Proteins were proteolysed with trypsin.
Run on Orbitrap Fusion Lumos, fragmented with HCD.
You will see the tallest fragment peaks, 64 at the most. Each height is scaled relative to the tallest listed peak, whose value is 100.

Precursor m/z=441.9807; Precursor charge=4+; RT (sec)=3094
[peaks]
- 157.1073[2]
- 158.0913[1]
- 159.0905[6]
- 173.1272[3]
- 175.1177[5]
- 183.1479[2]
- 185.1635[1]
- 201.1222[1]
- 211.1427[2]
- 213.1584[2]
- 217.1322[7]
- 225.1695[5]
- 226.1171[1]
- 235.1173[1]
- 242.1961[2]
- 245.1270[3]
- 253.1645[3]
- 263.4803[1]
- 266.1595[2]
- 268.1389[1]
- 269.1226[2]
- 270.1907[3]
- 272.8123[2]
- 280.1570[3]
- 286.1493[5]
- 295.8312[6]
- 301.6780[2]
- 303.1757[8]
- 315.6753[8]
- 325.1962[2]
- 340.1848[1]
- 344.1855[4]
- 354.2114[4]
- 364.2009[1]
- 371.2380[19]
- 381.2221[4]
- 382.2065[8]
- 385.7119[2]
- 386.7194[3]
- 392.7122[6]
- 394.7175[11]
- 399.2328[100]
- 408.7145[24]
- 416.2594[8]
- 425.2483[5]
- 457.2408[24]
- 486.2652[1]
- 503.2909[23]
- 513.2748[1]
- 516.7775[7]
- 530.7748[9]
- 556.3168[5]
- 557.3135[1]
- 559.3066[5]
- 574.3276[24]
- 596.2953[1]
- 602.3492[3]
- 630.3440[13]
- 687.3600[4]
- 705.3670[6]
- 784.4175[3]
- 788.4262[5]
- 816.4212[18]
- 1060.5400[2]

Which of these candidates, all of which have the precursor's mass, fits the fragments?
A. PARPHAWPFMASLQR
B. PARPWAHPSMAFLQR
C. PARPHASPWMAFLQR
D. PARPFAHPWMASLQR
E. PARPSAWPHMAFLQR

PARPHAWPFMASLQR, labeled A. b and y ions matched: 18 for A, 9 for B, 8 for C, 10 for D and 4 for E.

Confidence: confident
Annotated peaks: 157.1073 -> y1-H2O | 158.0913 -> y1-NH3 | 159.0905 -> immonium W | 173.1272 -> SL-CO internal | 175.1177 -> y1 | 201.1222 -> SL internal | 217.1322 -> PF-CO internal | 235.1173 -> PH internal | 245.1270 -> PF internal | 272.8123 -> b7(3+) | 280.1570 -> b5(2+) | 286.1493 -> y2-NH3 | 303.1757 -> y2 | 315.6753 -> b6(2+) | 325.1962 -> b3 | 344.1855 -> y6-H2O(2+) | 399.2328 -> y3-NH3 | 408.7145 -> b7(2+) | 416.2594 -> y3 | 457.2408 -> b8(2+) | 486.2652 -> y4-NH3 | 503.2909 -> y4 | 530.7748 -> b9(2+) | 556.3168 -> y5-H2O | 559.3066 -> b5 | 574.3276 -> y5 | 596.2953 -> b10(2+) | 602.3492 -> a6 | 630.3440 -> b6 | 687.3600 -> y6-H2O | 705.3670 -> y6 | 788.4262 -> a7 | 816.4212 -> b7 | 1060.5400 -> b9